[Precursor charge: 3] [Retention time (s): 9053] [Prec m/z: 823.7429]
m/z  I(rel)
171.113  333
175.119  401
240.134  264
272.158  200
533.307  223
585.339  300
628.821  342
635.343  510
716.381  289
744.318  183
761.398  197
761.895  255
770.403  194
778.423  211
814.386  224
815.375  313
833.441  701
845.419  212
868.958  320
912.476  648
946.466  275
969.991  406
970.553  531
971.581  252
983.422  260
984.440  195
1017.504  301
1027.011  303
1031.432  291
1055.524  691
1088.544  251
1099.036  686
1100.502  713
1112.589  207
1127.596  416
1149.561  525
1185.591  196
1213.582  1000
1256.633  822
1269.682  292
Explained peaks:
y1: 175.119
internal PAA: 240.134
y5: 585.339
y12++: 628.821
y6: 716.381
y15++: 778.423
y7: 845.419
y8: 946.466
b9-H2O: 983.422
y9: 1017.504
y20-NH3++: 1027.011
y10: 1088.544
b10: 1100.502
a11: 1185.591
b11: 1213.582
y12: 1256.633
Sequences that fit: {"[Carbamidomethyl]-GERPQSDSSVIPAAATEMPAELR": "outside chance", "GERPQSD[Carbamidomethyl]SSVIPAAATEMPAELR": "outside chance", "GE[Carbamidomethyl]RPQSDSSVIPAAATEMPAELR": "outside chance"}
These differ only in where the modification sits.
Precursor neutral mass: 2468.207 Da

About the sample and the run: Sample details: organism: Synechococcus; treatment: cyanophage infection. Protease used: trypsin. The instrument was Q Exactive, and the fragmentation method was HCD.